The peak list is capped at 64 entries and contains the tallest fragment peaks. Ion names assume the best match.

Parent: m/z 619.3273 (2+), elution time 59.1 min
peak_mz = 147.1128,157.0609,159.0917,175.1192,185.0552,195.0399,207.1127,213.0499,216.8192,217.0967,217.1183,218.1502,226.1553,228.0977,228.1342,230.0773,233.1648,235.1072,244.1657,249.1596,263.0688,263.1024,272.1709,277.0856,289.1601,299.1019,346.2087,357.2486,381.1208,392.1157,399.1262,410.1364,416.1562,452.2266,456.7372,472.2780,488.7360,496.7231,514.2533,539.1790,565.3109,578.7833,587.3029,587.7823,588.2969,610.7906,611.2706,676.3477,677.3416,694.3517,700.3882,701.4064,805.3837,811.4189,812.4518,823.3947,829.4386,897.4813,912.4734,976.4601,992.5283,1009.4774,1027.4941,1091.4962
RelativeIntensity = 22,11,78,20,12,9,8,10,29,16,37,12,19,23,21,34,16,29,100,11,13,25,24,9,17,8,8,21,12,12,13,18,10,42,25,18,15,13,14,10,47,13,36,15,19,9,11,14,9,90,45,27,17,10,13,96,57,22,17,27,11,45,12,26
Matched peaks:
- 147.1128: y1+ +K
- 218.1502: y2+ +A
- 346.2087: y3+ +Q
- 812.4518: y7-NH3+
- 157.0609: b2-H2O+
- 228.0977: b3-H2O+
First choice: SSAYQELLQAK
Estimated confidence: 0.90
Modified residues: none | Elemental formula: C54H88N14O19 | Monoisotopic mass: 1236.6350 Da | Precursor mass error: +4.1 ppm | Explained intensity: 6% | Bonds covered: 3 of 10 | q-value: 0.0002 | From protein: Regulator of G-protein signaling 7 (RGS7, O46470) | Species: Bos taurus
Another precursor seems to contribute: FDM(+15.99)ELDDLPK (2+, m/z 619.79): y2+ 244.1657, b2+ 263.1024, y3+ 357.2486, b3+ 410.1364, y4+ 472.2780, b4+ 539.1790, y5+ 587.3029, y6+ 700.3882, y8+ 976.4601, y9+ 1091.4962

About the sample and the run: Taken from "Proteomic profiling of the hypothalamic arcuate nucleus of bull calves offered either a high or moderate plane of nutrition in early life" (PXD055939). The sample was taken from Bos taurus. Cleavage enzyme: trypsin. These are HCD spectra acquired on Q Exactive HF.